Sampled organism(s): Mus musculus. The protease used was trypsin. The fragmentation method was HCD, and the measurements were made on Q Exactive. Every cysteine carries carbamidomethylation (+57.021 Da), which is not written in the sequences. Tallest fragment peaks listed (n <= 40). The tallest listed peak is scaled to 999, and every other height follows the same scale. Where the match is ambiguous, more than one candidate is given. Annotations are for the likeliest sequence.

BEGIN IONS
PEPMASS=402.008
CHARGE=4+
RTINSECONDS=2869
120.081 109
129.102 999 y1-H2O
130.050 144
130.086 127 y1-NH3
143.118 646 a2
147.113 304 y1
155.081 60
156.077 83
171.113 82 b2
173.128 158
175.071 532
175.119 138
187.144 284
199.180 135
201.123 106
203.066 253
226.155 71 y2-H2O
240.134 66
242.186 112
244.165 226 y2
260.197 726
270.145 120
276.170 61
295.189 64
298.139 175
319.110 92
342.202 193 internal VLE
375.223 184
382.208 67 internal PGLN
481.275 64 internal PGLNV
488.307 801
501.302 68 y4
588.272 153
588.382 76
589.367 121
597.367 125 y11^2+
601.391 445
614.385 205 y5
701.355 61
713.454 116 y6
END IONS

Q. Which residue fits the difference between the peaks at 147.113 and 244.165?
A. The gap amounts to 97.052; the matching residue is proline (P) at residue mass 97.053.

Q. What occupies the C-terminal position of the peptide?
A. Lysine [K].

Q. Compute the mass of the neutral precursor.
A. 1604.003 Da; that is (m/z − 1.00728) times 4.

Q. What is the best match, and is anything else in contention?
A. GLLKPGLNVVLEKPK
Conf.: near certain, 99%

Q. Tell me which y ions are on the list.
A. y1, y2, y4, y5, y6 and y11.